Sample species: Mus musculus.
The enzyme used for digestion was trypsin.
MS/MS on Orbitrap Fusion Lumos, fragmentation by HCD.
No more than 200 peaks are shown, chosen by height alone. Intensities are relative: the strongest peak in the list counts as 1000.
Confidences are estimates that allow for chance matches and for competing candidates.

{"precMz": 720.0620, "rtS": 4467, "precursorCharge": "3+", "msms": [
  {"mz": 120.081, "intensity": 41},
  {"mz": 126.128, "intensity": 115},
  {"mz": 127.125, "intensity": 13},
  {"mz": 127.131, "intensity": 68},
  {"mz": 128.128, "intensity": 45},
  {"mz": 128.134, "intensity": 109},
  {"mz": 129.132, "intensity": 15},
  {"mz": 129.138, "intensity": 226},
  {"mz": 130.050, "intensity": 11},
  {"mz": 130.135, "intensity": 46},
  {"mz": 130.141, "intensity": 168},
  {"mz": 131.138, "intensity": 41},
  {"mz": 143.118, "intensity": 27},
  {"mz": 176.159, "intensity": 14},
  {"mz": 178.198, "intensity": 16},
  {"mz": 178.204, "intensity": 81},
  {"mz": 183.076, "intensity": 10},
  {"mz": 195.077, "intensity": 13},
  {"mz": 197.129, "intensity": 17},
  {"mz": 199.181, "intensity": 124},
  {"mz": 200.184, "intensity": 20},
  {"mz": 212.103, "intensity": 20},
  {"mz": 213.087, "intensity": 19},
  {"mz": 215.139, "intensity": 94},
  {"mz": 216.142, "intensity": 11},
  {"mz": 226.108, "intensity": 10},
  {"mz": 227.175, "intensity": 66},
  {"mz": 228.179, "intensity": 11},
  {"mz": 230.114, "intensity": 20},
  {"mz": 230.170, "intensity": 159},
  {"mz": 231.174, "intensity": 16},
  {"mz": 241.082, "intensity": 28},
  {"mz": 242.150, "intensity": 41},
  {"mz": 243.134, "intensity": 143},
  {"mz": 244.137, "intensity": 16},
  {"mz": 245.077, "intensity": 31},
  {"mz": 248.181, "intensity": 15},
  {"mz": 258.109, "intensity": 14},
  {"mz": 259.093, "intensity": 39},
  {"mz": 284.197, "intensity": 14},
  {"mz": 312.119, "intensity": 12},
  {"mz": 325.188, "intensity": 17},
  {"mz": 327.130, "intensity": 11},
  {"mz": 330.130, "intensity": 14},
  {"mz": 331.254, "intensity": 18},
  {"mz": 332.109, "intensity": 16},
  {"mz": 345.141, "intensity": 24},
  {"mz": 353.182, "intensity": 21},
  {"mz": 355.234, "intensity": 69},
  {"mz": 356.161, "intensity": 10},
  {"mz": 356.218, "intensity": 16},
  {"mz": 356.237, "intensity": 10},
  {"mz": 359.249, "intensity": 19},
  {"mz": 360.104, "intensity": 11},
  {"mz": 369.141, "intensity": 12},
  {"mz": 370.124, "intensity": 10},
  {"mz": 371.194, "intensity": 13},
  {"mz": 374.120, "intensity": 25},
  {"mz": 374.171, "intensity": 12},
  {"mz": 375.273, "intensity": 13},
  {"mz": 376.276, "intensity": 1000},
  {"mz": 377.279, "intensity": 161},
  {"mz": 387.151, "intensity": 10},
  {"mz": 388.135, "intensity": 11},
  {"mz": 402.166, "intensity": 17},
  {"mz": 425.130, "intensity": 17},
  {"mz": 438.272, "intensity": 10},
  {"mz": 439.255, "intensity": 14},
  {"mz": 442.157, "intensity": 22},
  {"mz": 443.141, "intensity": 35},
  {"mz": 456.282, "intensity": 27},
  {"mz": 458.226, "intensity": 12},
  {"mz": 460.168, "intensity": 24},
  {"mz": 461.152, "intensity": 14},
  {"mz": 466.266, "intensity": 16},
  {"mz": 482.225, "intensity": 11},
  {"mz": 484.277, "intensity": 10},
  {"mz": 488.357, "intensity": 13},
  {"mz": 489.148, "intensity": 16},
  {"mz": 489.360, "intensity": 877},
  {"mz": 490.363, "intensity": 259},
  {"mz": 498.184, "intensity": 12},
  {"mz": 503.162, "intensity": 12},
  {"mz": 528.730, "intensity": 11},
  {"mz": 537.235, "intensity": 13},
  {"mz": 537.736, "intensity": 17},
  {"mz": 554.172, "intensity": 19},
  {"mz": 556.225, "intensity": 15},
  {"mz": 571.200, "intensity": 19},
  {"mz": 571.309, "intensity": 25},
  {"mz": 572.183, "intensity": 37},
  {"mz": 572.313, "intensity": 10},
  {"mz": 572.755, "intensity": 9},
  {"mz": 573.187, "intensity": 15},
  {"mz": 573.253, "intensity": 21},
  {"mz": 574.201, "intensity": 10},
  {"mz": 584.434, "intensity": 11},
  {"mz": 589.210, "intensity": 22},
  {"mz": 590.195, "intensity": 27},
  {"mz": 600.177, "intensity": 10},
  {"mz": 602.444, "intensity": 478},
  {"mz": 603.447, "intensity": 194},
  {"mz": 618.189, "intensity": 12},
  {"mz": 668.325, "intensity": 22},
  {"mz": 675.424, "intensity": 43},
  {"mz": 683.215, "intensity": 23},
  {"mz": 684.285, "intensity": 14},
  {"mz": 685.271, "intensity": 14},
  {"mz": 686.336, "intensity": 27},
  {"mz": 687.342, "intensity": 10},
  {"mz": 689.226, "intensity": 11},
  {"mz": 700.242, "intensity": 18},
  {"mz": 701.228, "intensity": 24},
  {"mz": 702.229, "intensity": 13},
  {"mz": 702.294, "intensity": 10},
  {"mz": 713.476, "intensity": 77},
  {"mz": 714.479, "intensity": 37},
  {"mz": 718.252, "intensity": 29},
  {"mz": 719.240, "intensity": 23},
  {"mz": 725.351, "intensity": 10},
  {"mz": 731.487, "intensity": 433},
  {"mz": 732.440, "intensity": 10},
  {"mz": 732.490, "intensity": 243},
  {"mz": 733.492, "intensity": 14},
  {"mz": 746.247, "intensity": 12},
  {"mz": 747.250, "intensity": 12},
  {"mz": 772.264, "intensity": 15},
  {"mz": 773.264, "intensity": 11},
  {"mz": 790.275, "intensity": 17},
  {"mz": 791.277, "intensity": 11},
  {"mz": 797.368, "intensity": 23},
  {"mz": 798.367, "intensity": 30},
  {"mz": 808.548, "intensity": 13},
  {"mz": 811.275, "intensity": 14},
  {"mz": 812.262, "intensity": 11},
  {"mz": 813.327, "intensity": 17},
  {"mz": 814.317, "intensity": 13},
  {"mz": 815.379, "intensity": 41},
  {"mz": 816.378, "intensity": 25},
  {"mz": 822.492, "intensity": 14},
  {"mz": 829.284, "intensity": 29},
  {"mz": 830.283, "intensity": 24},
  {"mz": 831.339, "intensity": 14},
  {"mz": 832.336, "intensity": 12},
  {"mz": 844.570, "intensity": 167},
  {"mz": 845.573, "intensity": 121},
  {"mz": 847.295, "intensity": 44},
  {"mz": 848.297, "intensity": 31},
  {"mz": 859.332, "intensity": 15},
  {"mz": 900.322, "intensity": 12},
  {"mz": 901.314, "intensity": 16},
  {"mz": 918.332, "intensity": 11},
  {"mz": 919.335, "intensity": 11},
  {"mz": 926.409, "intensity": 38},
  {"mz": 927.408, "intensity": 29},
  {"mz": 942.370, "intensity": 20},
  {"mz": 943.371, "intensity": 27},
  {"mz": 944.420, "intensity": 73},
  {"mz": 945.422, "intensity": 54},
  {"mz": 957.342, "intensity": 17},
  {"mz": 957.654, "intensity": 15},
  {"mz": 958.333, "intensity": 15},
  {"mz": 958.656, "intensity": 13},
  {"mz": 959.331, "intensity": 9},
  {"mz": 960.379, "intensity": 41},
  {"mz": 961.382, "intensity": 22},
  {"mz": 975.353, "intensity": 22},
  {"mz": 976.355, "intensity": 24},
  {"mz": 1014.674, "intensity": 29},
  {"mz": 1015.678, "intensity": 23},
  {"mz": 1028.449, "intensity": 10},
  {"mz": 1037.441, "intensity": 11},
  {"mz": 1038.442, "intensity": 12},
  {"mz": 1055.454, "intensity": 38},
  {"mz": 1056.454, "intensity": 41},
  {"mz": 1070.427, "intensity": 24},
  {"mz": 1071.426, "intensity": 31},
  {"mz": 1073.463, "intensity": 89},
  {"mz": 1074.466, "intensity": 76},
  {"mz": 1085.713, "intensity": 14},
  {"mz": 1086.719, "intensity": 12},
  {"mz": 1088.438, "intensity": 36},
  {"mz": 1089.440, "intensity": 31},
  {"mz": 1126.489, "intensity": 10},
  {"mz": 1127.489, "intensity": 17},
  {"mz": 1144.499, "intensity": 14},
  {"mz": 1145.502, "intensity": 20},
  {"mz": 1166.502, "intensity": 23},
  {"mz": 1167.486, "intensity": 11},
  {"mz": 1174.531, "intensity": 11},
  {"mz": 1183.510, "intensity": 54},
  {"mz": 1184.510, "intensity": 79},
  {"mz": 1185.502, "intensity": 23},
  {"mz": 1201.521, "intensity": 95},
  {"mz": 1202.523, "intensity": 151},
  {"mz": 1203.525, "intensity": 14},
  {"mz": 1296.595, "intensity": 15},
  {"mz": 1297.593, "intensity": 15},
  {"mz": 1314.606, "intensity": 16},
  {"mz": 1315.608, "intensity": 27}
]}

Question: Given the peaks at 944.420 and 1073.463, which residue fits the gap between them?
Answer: Difference 129.043, in line with glutamate (E) (residue mass 129.043).

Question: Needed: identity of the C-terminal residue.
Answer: K, that is, lysine.

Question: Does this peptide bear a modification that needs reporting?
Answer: Affirmative: a TMT 6/10/11-plex tag on K17.

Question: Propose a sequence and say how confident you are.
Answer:
  LLQTDDEEEAGLLELLK(tmt) 0.99

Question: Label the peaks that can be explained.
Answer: 126.128: reporter ion, 127.125: reporter ion, 127.131: reporter ion, 128.128: reporter ion, 128.134: reporter ion, 129.132: reporter ion, 129.138: reporter ion, 130.135: reporter ion, 130.141: reporter ion, 131.138: reporter ion, 199.181: a2, 200.184: a2 isotope, 212.103: internal QT-H2O, 215.139: internal LE-CO, 216.142: internal LE-CO isotope, 227.175: b2, 228.179: b2 isotope, 230.114: internal QT, 230.170: whole tag, 231.174: whole tag isotope, 241.082: internal EE-H2O, 242.150: internal LQ, 243.134: internal LE, 244.137: internal LE isotope, 245.077: internal DE, 258.109: internal EAG, 259.093: internal EE, 284.197: internal GLL, 312.119: internal EEA-H2O, 327.130: internal QTD-H2O, 330.130: internal EEA, 332.109: internal TDD, 345.141: internal QTD, 355.234: b3, 356.218: internal LLE, 356.237: b3 isotope, 359.249: y1-NH3, 360.104: internal DDE, 370.124: internal EEE-H2O, 371.194: internal EAGL, 374.120: internal DEE, 376.276: y1, 377.279: y1 isotope, 387.151: internal EEAG, 388.135: internal EEE, 438.272: b4-H2O, 439.255: b4-NH3, 456.282: b4, 458.226: internal LQTD, 460.168: internal QTDD, 461.152: internal TDDE, 489.148: internal DDEE, 489.360: y2, 490.363: y2 isotope, 503.162: internal DEEE, 571.309: b5, 572.313: b5 isotope, 584.434: y3-H2O, 602.444: y3, 603.447: y3 isotope, 668.325: b6-H2O, 686.336: b6, 687.342: b6 isotope, 713.476: y4-H2O, 714.479: y4-H2O isotope, 731.487: y4, 732.490: y4 isotope, 733.492: y4 2nd isotope, 797.368: b7-H2O, 815.379: b7, 816.378: b7 isotope, 844.570: y5, 845.573: y5 isotope, 926.409: b8-H2O, 927.408: b8-H2O isotope, 944.420: b8, 945.422: b8 isotope, 957.654: y6, 958.656: y6 isotope, 1014.674: y7, 1015.678: y7 isotope, 1055.454: b9-H2O, 1056.454: b9-H2O isotope, 1073.463: b9, 1074.466: b9 isotope, 1085.713: y8, 1086.719: y8 isotope, 1126.489: b10-H2O, 1144.499: b10, 1183.510: b11-H2O, 1184.510: b11-H2O isotope, 1201.521: b11, 1296.595: b12-H2O, 1297.593: b12-H2O isotope, 1314.606: b12